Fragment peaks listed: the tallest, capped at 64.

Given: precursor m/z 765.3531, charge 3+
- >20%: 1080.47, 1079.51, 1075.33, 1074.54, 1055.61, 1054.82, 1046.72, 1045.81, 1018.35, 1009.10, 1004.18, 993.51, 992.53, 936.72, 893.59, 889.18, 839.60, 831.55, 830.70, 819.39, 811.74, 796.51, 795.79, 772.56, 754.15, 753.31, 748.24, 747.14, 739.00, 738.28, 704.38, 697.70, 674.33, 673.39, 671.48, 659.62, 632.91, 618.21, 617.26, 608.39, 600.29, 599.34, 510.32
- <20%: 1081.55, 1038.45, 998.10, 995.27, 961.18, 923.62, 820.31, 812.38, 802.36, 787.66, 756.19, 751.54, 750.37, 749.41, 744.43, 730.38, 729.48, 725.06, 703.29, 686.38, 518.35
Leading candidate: SVTDDVSDPNNASGYVYSYIK
ID confidence: confident, 99%
Close rivals: -
Modifications: none
Molecular formula: C100H148N24O38
Calculated monoisotopic mass: 2293.0386 Da
Precursor mass error: -0.5 ppm
Matched intensity: 53%
Cleavages seen: 14 of 20
Precursor neutral mass: 2293.037 Da
Order not shown by the fragments: S1-V2, P9-N10, N11-A12, G14-Y15, Y19-I20
Fragment annotation: {"510.32": "y4", "673.39": "y5", "772.56": "y6", "992.53": "y8", "1079.51": "y9", "632.91": "y11++", "738.28": "y13++", "839.60": "y15++", "889.18": "y16++", "1004.18": "y18++", "1054.82": "y19++", "617.26": "b6", "704.38": "b7", "819.39": "b8", "608.39": "b12++", "811.74": "b16++", "936.72": "b18++", "1074.54": "b20++", "671.48": "b14-H2O++", "1009.10": "b19-H2O++", "599.34": "b6-H2O or b12-H2O++", "618.21": "b6 M+1", "674.33": "y5 M+1", "820.31": "b8 M+1", "993.51": "y8 M+1", "1080.47": "y9 M+1"}

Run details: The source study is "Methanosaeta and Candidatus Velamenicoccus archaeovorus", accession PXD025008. Sample details: run type: fraction series; organism: Methanosaeta and Candidatus Velamenicoccus archaeovorus (enrichment culture); material: cells; medium: methanogenic medium with limonene as carbon source; fraction: gel slice 01. Protease used: trypsin. Tandem mass spectra were obtained on LTQ Orbitrap Velos by means of CID fragmentation. Low-resolution MS/MS; allow 0.5 m/z on fragment masses.